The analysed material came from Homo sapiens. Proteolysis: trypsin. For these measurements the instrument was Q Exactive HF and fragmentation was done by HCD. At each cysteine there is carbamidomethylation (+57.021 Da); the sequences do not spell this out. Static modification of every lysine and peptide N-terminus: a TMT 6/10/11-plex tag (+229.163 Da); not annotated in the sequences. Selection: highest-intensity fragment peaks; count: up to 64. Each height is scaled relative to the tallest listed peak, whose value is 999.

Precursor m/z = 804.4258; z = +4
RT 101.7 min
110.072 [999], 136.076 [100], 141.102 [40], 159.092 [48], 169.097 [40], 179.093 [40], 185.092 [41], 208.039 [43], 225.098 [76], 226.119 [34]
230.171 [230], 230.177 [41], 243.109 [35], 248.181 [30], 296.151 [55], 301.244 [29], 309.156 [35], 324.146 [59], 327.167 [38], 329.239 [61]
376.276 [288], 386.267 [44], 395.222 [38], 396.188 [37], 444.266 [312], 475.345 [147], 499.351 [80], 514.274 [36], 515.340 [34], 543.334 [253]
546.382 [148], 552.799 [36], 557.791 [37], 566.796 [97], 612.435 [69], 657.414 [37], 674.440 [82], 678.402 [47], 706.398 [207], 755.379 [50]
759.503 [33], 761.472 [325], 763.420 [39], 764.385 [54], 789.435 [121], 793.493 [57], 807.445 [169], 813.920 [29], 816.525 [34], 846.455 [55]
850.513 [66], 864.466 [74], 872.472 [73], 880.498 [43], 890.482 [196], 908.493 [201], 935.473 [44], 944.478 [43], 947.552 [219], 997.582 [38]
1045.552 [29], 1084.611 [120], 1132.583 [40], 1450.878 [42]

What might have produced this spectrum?
VDVYTTHSPAGTSVQNMLHWSQAVK (near certain)

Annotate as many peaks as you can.
376.276 is y1 +K; 475.345 is y2 +V; 546.382 is y3 +A; 674.440 is y4 +Q; 761.472 is y5 +S; 947.552 is y6 +W; 1084.611 is y7 +H; 329.239 is b1 +V; 444.266 is b2 +D; 543.334 is b3 +V; 706.398 is b4 +Y; 807.445 is b5 +T; 908.493 is b6 +T; 1045.552 is b7 +H; 1132.583 is b8 +S; 566.796 is b8 2+; 657.414 is y4-NH3; 789.435 is b5-H2O; 890.482 is b6-H2O; 514.274 is b7-H2O 2+; 557.791 is b8-H2O 2+; 764.385 is b13-H2O 2+; 813.920 is b14-H2O 2+; 301.244 is a1; 515.340 is a3; 678.402 is a4; 880.498 is a6; 141.102 is internal PA-CO; 169.097 is internal PA; 185.092 is internal SP; 225.098 is internal HS; 226.119 is internal PAG; 243.109 is internal QN; 296.151 is internal HW-CO; 324.146 is internal HW; 327.167 is internal PAGT; 110.072 is immonium H; 136.076 is immonium Y; 159.092 is immonium W; 230.171 is intact tag

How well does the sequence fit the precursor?
The m/z calculates to 804.4234, so the error is +2.9 ppm.

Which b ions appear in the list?
b1, b2, b3, b4, b5, b6, b7 and b8.